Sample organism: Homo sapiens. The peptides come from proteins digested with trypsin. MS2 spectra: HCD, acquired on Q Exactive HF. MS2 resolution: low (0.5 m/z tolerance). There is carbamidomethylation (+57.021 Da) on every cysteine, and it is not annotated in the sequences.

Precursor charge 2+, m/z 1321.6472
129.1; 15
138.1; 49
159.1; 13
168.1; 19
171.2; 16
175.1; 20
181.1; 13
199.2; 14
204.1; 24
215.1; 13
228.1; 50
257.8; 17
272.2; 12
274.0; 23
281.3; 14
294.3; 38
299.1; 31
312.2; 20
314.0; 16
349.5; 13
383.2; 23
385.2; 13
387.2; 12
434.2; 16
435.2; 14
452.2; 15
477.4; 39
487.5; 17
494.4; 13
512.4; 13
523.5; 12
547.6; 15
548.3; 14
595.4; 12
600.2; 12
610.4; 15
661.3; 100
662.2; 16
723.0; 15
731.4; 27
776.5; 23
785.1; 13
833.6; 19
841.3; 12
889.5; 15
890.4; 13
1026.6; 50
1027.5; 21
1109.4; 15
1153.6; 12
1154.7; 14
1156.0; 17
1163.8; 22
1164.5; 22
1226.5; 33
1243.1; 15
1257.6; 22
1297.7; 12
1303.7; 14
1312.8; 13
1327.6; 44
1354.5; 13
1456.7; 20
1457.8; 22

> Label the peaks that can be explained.
175.1 (y1 +R) | 477.4 (y5) | 548.3 (y6 +A) | 661.3 (y7 +L) | 776.5 (y8 +D) | 889.5 (y9 +L) | 1026.6 (y10 +H) | 1226.5 (y12 +AE) | 1327.6 (y13 +T) | 1456.7 (y14 +E) | 1163.8 (y22(2+)) | 159.1 (b2 +SA) | 228.1 (b3-H2O) | 299.1 (b4-H2O) | 610.4 (b7-H2O) | 1297.7 (b13-H2O) | 1312.8 (precursor-H2O(2+)) | 662.2 (y7+i) | 1027.5 (y10+i) | 1457.8 (y14+i)

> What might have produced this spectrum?
SASAPTLAETEKETAEHLDLAGASSR, 0.99

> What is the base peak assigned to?
The identity of the m/z 661.3 peak is y7: the last 7 residues (LAGASSR), charge 1+.

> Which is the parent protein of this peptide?
Isoform 2 of Liprin-beta-1 (PPFIBP1, Q86W92-2), residues 532 to 557.

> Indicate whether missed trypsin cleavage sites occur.
Total missed: 1 (after K12).